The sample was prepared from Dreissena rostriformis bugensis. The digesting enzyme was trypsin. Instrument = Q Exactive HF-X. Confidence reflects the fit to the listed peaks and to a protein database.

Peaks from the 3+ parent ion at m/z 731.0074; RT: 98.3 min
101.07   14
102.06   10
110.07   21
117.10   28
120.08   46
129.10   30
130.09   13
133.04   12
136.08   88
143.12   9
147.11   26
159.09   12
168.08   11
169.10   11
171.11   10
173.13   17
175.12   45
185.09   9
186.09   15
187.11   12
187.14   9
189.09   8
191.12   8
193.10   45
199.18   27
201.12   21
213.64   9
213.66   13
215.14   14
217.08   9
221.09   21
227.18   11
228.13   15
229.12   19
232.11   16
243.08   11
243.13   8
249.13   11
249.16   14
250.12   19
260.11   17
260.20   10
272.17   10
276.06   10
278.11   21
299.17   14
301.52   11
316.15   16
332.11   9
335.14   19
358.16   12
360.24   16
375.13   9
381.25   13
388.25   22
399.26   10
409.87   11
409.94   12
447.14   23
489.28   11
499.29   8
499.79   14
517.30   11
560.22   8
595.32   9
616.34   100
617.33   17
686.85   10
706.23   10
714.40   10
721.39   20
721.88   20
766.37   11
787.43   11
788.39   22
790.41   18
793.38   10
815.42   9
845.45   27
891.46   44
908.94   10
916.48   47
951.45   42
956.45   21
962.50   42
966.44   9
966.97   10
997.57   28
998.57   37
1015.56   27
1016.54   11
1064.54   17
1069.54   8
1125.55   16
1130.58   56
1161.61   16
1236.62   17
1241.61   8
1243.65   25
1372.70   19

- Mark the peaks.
  - imm Q, 101.07
- imm E, 102.06
- imm C(cam), 133.04
- y1, 175.12
- a2, 232.11
- b2, 260.11
- y3, 360.24
- b3, 375.13
- y4, 489.28
- y5, 617.33
- y12^2, 686.85
- b6, 706.23
- y7, 845.45
- y16^2, 908.94
- y8, 916.48
- y9, 1015.56
- y10, 1130.58
- y11, 1243.65
- y12, 1372.70

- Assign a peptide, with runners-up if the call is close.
  VC[Carbamidomethyl]DTDDIEIDVADLQEGKR
Est. probability: 99%

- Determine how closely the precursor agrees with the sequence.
  theoretical_mz=731.0110; error=-4.9 ppm.

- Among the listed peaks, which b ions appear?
  b2, b3 and b6.

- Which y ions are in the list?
  y1, y3, y4, y5, y7, y8, y9, y10, y11, y12 and y16.